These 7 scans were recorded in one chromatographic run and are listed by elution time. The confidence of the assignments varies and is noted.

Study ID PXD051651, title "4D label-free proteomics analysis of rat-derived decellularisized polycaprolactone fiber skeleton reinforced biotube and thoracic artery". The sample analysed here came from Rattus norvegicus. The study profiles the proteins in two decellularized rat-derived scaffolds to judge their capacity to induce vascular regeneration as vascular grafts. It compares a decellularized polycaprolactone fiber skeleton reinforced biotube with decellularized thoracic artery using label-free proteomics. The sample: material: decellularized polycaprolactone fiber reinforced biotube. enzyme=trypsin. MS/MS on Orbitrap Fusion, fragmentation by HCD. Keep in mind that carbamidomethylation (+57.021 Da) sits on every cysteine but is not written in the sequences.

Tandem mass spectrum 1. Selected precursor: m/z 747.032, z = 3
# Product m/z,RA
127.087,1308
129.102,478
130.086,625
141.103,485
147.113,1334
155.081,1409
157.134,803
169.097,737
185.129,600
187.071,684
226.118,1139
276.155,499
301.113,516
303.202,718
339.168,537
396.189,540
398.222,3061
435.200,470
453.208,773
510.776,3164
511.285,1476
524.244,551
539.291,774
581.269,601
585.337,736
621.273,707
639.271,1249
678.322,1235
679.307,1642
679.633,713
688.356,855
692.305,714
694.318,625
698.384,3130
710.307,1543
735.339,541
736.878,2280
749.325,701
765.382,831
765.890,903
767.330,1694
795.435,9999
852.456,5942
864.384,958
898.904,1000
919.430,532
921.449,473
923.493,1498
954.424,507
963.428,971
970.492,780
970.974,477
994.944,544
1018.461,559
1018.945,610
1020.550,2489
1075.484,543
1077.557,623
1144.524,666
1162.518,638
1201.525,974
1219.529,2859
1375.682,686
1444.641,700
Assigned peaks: {"y1": 147.113, "y3": 303.202, "y6": 585.337, "y7": 698.384, "y8": 795.435, "y8 2+": 398.222, "y9": 852.456, "y10": 923.493, "y11": 1020.550, "y11 2+": 510.776, "y12": 1077.557, "y12 2+": 539.291, "y16": 1375.682, "y16 2+": 688.356, "y17 2+": 736.878, "y18 2+": 765.382, "y22 2+": 921.449, "b2": 187.071, "b4": 301.113, "b8": 639.271, "b9": 710.307, "b10": 767.330, "b11": 864.384, "b13": 1018.461, "b14": 1075.484, "b15": 1162.518, "b16": 1219.529, "b19": 1444.641, "y1-H2O": 129.102, "y1-NH3": 130.086, "y5-NH3": 511.285, "b9-H2O": 692.305, "b10-H2O": 749.325, "b16-H2O": 1201.525, "internal-GP-CO": 127.087, "internal-PA-CO": 141.103, "internal-GP": 155.081, "internal-PA": 169.097, "internal-PQ": 226.118, "internal-PP[Oxidation]GA": 339.168, "internal-P[Oxidation]GPQ": 396.189, "internal-P[Oxidation]GPQG": 453.208, "y18 2+ isotope": 765.890}
Ranking:
1. GEGGPP[Oxidation]GAAGPPGGSGPAGPP[Oxidation]GPQGVK [0.70]
2. anything else [0.30]

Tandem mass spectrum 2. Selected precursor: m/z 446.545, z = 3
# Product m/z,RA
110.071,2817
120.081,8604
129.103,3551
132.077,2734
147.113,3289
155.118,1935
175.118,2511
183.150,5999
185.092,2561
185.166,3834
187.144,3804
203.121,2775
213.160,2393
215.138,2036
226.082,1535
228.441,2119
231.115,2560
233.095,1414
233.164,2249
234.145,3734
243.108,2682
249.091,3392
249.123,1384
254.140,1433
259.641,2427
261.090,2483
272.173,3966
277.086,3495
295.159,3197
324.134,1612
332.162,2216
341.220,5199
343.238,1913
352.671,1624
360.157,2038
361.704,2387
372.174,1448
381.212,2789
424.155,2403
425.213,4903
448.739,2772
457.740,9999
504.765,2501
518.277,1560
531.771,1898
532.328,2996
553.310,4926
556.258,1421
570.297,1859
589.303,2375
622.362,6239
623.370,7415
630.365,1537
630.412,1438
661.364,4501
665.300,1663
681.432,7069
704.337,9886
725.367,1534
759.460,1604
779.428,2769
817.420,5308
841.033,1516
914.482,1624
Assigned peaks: {"y1": 147.113, "y2": 234.145, "y3": 381.212, "y4": 518.277, "y4 2+": 259.641, "y5": 589.303, "y5 2+": 295.159, "y6": 704.337, "y6 2+": 352.671, "y7": 817.420, "y8": 914.482, "y8 2+": 457.740, "b2": 277.086, "b3": 424.155, "y1-H2O": 129.103, "y8-H2O 2+": 448.739, "b3-CH4SO": 360.157, "b5-CH4SO": 570.297, "a2": 249.091, "p-CH4SO 3+": 425.213, "imm(H)": 110.071, "imm(F)": 120.081}
Ranking:
1. M[Oxidation]EFPLN[Deamidated]AHFSK [0.99]
Theoretical neutral mass: 1336.6122 Da

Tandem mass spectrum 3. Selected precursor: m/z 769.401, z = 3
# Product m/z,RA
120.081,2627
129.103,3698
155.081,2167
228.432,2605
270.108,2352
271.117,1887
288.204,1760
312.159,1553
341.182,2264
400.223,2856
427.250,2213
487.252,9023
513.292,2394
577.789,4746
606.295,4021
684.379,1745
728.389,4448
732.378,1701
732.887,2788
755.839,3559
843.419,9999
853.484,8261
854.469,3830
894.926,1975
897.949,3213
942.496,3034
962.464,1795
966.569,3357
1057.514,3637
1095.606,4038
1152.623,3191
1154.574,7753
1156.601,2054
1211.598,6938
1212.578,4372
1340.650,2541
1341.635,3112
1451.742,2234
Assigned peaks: {"y5": 487.252, "y7": 728.389, "y8": 843.419, "y9": 942.496, "y10": 1057.514, "y11": 1154.574, "y11 2+": 577.789, "y12": 1211.598, "y12 2+": 606.295, "y13": 1340.650, "b9": 853.484, "b9 2+": 427.250, "b10": 966.569, "b11": 1095.606, "b12": 1152.623, "b15 2+": 732.378, "y1-H2O": 129.103, "internal-GP": 155.081, "internal-GPD": 270.108, "internal-DVP": 312.159, "internal-PSVG": 341.182, "internal-KGDV": 400.223, "b15 2+ isotope": 732.887}
Ranking:
1. IKGDVPSVGLEGPDVDLQGPEGK [0.90]
Theoretical neutral mass: 2305.1802 Da
Source protein: AHNAK nucleoprotein (Ahnak, A0ABK0LFP9)
Protein's organism: Rattus norvegicus

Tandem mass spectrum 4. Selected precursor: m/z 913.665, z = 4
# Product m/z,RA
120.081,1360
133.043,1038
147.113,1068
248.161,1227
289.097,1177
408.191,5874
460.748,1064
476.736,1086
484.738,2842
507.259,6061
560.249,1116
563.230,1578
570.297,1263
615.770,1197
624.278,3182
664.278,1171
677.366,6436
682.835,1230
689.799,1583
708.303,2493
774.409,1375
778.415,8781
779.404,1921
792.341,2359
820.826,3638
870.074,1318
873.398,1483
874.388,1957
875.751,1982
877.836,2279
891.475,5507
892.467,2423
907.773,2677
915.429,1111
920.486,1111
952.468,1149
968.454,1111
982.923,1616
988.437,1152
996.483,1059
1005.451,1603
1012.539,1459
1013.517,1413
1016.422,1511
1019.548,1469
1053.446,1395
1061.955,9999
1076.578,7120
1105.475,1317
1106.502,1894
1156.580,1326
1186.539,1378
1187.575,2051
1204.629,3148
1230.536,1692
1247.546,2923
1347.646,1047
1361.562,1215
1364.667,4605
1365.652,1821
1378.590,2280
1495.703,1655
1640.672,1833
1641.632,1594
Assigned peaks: {"y10": 1105.475, "y14": 1640.672, "y14 2+": 820.826, "y15 2+": 877.836, "y19 2+": 1061.955, "y19 3+": 708.303, "b7": 774.409, "b11": 1156.580, "y19-NH3 2+": 1053.446, "imm(F)": 120.081, "imm(C(cam))": 133.043}
Ranking:
1. FAVTNQIGPVEVDSAPTAVNPCYDGSHTCDTTAR isolated at M+1 [0.45]
2. FAVTN[Deamidated]QIGPVEVDSAPTAVNPCYDGSHTCDTTAR [0.10]
3. anything else [0.45]
The 1 Da shift has two readings: isotope or deamidation.

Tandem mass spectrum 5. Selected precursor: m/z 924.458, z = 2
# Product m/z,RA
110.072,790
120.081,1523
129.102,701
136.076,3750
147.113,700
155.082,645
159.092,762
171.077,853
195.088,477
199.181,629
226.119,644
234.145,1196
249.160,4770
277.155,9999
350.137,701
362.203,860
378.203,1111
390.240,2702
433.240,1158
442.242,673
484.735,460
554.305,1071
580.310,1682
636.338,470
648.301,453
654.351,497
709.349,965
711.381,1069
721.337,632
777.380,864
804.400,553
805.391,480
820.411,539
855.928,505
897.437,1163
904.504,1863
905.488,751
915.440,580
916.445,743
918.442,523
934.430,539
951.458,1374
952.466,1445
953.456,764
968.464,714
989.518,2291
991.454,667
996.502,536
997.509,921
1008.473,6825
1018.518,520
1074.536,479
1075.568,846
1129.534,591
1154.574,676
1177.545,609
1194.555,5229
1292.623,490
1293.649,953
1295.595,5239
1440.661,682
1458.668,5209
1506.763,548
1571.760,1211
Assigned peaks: {"y1": 147.113, "y2": 234.145, "y3": 362.203, "y4": 433.240, "y5": 580.310, "y6": 709.349, "y8": 951.458, "y9": 1008.473, "y10": 1194.555, "y11": 1295.595, "y11 2+": 648.301, "y12": 1458.668, "y13": 1571.760, "b2": 277.155, "b3": 390.240, "b5": 654.351, "y1-H2O": 129.102, "y8-NH3": 934.430, "y9-NH3": 991.454, "y12-H2O": 1440.661, "y13-H2O 2+": 777.380, "b5-H2O": 636.338, "a2": 249.160, "p-H2O 2+": 915.440, "internal-IYT": 378.203, "imm(F)": 120.081, "imm(Y)": 136.076, "imm(W)": 159.092, "y8 isotope": 952.466}
Ranking:
1. YLIYTWGNQEFAQSK [0.90]
Theoretical neutral mass: 1846.8890 Da
Source protein: Cytochrome b-c1 complex subunit 8 (Uqcrq, Q7TQ16)
Protein's organism: Rattus norvegicus

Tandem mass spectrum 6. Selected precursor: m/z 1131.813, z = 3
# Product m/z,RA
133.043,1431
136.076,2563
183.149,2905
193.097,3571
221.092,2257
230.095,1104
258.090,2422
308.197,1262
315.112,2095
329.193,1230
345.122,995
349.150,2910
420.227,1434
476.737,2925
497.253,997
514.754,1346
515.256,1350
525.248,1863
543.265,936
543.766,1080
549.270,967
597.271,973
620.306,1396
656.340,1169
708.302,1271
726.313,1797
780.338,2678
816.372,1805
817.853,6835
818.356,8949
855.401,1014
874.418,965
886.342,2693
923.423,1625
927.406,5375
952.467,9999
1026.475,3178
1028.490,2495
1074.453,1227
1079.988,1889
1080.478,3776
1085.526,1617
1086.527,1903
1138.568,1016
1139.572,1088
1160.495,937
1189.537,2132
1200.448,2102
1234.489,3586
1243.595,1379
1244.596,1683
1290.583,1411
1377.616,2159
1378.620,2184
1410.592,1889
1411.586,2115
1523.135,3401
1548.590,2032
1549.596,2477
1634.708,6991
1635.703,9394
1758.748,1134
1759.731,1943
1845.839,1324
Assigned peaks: {"y3": 420.227, "y4": 549.270, "y5": 620.306, "y6": 780.338, "y7": 927.406, "y8": 1026.475, "y9": 1189.537, "y10": 1290.583, "y11": 1377.616, "y13": 1634.708, "y13 2+": 817.853, "b2": 221.092, "b3": 349.150, "b6": 656.340, "b7": 816.372, "b9": 1074.453, "b10": 1234.489, "b13": 1548.590, "b5-H2O": 525.248, "a2": 193.097, "internal-PPL": 308.197, "internal-CPG": 315.112, "internal-PCS": 345.122, "internal-PPLCE": 597.271, "internal-PCSTYV": 708.302, "internal-PPLCEE": 726.313, "imm(C(cam))": 133.043, "imm(Y)": 136.076, "y13 2+ isotope": 818.356, "y11 isotope": 1378.620, "b13 isotope": 1549.596, "y13 isotope": 1635.703}
Ranking:
1. GYQPPLCEECPGCPLPCSTYVFCAECLK isolated at M+1 [0.99]
Theoretical neutral mass: 3391.4150 Da
Source protein: Integrin beta (Itgb2, A0A9K3Y824)
Protein's organism: Rattus norvegicus

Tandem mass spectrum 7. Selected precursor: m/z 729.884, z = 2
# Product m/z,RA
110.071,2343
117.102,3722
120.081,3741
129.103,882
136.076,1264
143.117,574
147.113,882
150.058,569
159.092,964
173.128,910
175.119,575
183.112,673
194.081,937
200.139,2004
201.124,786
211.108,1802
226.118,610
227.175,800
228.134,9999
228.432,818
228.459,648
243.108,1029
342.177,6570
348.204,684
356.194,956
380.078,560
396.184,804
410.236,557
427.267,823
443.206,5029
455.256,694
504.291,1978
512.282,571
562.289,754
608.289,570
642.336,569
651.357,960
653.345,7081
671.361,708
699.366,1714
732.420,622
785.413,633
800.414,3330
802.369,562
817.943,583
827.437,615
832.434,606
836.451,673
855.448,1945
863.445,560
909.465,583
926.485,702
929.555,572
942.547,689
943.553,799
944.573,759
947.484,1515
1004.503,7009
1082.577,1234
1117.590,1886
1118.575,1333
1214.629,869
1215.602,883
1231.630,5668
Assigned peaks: {"y1": 150.058, "y4": 443.206, "y6": 653.345, "y7": 800.414, "y8": 947.484, "y9": 1004.503, "y10": 1117.590, "y11": 1231.630, "b2": 228.134, "b3": 342.177, "b4": 455.256, "b5": 512.282, "b2-NH3": 211.108, "a2": 200.139, "a4": 427.267, "internal-QN": 243.108, "internal-PIH": 348.204, "internal-QNL": 356.194, "internal-PIHGV": 504.291, "imm(H)": 110.071, "imm(F)": 120.081}
Ranking:
1. VQNLGFFPIHGVM [0.99]
Theoretical neutral mass: 1457.7489 Da
Source protein: Integrin subunit alpha 11 (Itga11, A0ABK0L7D9)
Protein's organism: Rattus norvegicus